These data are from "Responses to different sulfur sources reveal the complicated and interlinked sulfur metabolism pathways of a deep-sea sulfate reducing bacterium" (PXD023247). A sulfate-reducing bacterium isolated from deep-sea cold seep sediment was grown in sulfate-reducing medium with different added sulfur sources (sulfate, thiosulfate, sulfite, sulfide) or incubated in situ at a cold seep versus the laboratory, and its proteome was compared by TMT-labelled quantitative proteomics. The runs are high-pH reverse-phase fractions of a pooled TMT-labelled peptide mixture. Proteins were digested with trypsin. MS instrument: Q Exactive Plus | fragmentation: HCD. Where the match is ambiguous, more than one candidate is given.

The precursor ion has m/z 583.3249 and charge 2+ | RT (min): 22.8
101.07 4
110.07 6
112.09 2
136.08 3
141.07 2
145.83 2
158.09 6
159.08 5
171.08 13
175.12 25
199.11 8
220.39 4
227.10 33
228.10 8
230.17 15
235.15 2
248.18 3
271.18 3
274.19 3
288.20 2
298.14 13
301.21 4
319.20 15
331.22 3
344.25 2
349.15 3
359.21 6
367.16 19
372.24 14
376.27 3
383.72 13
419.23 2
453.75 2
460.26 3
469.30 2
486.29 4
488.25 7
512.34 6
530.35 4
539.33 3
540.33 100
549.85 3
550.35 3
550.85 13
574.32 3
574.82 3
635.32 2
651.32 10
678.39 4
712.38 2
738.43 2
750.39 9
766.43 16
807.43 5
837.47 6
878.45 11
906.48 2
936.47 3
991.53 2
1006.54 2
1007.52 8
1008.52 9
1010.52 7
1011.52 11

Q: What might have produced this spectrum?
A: (+229.16)-EEYVQIR
How sure: 99%
Also possible: nothing close

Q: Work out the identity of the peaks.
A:
| m/z | ion |
|---|---|
| 101.07 | immonium Q |
| 112.09 | immonium R-NH3 |
| 136.08 | immonium Y |
| 158.09 | y1-NH3+ |
| 175.12 | y1+ |
| 230.17 | cleaved tag |
| 271.18 | y2-NH3+ |
| 288.20 | y2+ |
| 331.22 | a1+ |
| 359.21 | b1+ |
| 460.26 | a2+ |
| 488.25 | b2+ |
| 574.32 | prec-H2O++ |
| 574.82 | prec-H2O++ 13C |
| 651.32 | b3+ |
| 678.39 | y5+ |
| 750.39 | b4+ |
| 807.43 | y6+ |
| 878.45 | b5+ |
| 991.53 | b6+ |

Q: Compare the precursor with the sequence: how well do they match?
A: Against the calculated m/z of 583.3244, the error is +0.9 ppm.

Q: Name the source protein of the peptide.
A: Sensory/regulatory protein RpfC (DQK91_09540, A0A6P1ZGN2), residues 406 to 412; number of other genes with the same peptide: 1.

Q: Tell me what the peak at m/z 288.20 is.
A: The identity of the m/z 288.20 peak is y2+: the last 2 residues (IR), charge 1+.

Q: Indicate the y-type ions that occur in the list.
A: y1, y2, y5 and y6.